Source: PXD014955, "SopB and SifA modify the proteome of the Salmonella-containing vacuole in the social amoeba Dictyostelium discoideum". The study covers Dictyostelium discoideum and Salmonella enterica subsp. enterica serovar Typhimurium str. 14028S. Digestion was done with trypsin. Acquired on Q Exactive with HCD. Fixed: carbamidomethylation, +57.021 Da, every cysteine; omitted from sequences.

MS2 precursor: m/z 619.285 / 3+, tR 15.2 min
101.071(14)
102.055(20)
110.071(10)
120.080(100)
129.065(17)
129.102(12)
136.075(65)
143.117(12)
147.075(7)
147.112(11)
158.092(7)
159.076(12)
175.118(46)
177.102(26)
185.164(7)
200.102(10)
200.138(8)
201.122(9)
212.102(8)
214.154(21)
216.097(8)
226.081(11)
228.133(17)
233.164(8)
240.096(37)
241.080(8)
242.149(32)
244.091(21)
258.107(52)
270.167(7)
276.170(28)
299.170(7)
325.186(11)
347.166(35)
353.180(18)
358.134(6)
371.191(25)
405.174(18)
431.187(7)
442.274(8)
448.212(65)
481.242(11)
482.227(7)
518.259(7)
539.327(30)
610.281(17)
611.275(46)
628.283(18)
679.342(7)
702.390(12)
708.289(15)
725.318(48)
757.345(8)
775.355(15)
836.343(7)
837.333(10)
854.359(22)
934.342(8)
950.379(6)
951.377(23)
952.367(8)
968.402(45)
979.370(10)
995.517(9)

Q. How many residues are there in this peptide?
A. Peptide length = 15 residues.

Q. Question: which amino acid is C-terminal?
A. Residue: arginine (R).

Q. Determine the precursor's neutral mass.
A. A neutral mass of 1854.833 Da follows from (m/z − 1.00728) × 3.

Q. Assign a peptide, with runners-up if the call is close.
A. EQIQEFINENYTGDR
Conf.: almost certain

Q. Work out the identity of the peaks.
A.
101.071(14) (Q immonium)
102.055(20) (a1)
110.071(10) (unassigned)
120.080(100) (F immonium)
129.065(17) (unassigned)
129.102(12) (unassigned)
136.075(65) (Y immonium)
143.117(12) (unassigned)
147.075(7) (unassigned)
147.112(11) (unassigned)
158.092(7) (y1-NH3)
159.076(12) (TG internal)
175.118(46) (y1)
177.102(26) (unassigned)
185.164(7) (unassigned)
200.102(10) (unassigned)
200.138(8) (IN-CO internal)
201.122(9) (unassigned)
212.102(8) (unassigned)
214.154(21) (QI-CO internal)
216.097(8) (y4-NH3²⁺)
226.081(11) (NE-H2O internal)
228.133(17) (IN internal)
233.164(8) (unassigned)
240.096(37) (b2-H2O)
241.080(8) (b2-NH3)
242.149(32) (QI internal)
244.091(21) (NE internal)
258.107(52) (b2)
270.167(7) (unassigned)
276.170(28) (unassigned)
299.170(7) (unassigned)
325.186(11) (unassigned)
347.166(35) (y3)
353.180(18) (b3-H2O)
358.134(6) (NEN internal)
371.191(25) (b3)
405.174(18) (QEF internal)
431.187(7) (y4-NH3)
442.274(8) (unassigned)
448.212(65) (y4)
481.242(11) (b4-H2O)
482.227(7) (b4-NH3)
518.259(7) (IQEF internal)
539.327(30) (unassigned)
610.281(17) (b5-H2O)
611.275(46) (y5)
628.283(18) (unassigned)
679.342(7) (unassigned)
702.390(12) (unassigned)
708.289(15) (y6-NH3)
725.318(48) (y6)
757.345(8) (b6-H2O)
775.355(15) (b6)
836.343(7) (y7-H2O)
837.333(10) (y7-NH3)
854.359(22) (y7)
934.342(8) (unassigned)
950.379(6) (unassigned)
951.377(23) (y8-NH3)
952.367(8) (unassigned)
968.402(45) (y8)
979.370(10) (unassigned)
995.517(9) (unassigned)

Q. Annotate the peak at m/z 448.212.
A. The annotation at m/z 448.212 is y4, which stands for the last 4 residues (TGDR), charge 1+.

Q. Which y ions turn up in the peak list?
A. y1, y3, y4, y5, y6, y7 and y8.

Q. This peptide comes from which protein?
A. Mitochondrial-processing peptidase subunit beta (mppB, Q4W6B5, Dictyostelium discoideum), residues 202 to 216.

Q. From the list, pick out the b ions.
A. b2, b3 and b6.